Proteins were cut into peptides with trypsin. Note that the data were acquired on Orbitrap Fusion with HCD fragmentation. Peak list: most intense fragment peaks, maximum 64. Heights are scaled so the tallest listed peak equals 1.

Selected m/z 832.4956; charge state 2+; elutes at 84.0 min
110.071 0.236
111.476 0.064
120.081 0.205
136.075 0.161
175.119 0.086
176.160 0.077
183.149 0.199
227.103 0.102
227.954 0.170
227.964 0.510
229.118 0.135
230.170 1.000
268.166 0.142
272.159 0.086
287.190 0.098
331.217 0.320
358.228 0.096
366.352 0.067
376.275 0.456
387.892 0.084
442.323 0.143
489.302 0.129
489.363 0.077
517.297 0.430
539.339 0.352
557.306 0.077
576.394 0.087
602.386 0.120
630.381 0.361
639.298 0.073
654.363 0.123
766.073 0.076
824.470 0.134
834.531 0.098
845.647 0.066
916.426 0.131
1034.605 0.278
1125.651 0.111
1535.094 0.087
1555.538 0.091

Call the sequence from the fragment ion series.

Precursor (2+) at m/z 832.4956: neutral mass 1662.977 Da.

y series read C-terminus first; origin at water plus a proton (19.018):
y1 376.275: +357.257 = K(+229.16)
y2 539.339: +163.064 = Y
y3 654.363: +115.024 = D
y5 824.470: +170.107 = maybe A + V, or G + L/I; order not shown
y7 1034.605: +210.135 = maybe L/I + P; order not shown
Subtracting the last y ion from MH+: 629.38 = a gap, left open

b ladder, starting at 1.007 for a proton, read from the N-terminus:
b1 331.217: +330.210 = T with the terminal +229.16
b2 517.297: +186.080 = W
b3 630.381: +113.084 = L/I
b(n) 1125.651: +495.270 = a gap, left open
MH+ less water exceeds the last b ion by 520.32, corresponding to maybe K(+229.16) + Y; order not shown

What the steps support is (+229.16)-TWL{210.135}{170.107}DYK(+229.16); they leave the rest open. L stands for leucine or isoleucine, which have the same mass.

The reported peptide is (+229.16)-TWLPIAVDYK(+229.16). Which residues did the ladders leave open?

The gap of 210.135 is PI, calculated 210.137.
The gap of 170.107 is AV, calculated 170.106.
Whole peptide: calculated 1662.975 Da, measured 1662.977.

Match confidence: very strong, 99%
Peaks accounted for:
136.075 immonium Y
230.170 cleaved tag
331.217 b1
376.275 y1
489.302 a2
517.297 b2
539.339 y2
602.386 a3
630.381 b3
654.363 y3
824.470 y5
1034.605 y7
1125.651 b8